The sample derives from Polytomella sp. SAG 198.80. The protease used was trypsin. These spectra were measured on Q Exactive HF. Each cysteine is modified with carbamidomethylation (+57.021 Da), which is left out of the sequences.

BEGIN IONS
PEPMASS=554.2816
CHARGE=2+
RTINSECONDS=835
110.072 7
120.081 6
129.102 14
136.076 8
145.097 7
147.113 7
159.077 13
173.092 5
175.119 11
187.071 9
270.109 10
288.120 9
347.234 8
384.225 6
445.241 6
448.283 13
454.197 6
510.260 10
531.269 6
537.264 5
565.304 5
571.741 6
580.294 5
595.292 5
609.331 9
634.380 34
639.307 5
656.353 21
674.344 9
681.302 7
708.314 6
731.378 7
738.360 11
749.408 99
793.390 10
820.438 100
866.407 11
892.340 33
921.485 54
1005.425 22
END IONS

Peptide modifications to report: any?
No, none to report.

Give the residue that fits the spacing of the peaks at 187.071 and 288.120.
That is a gap of 101.049, so it matches threonine (T) (residue mass 101.048).

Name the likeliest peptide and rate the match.
DATADSVTSLK
Certainty: secure

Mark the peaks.
147.11 (y1) | 347.23 (y3) | 448.28 (y4) | 634.38 (y6) | 749.41 (y7) | 820.44 (y8) | 921.49 (y9) | 187.07 (b2) | 288.12 (b3) | 129.10 (y1-18) | 270.11 (b3-18) | 159.08 (a2) | 145.10 (int(AT-28)) | 173.09 (int(AT))

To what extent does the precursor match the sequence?
Calculated m/z 554.2800 implies an error of +2.8 ppm.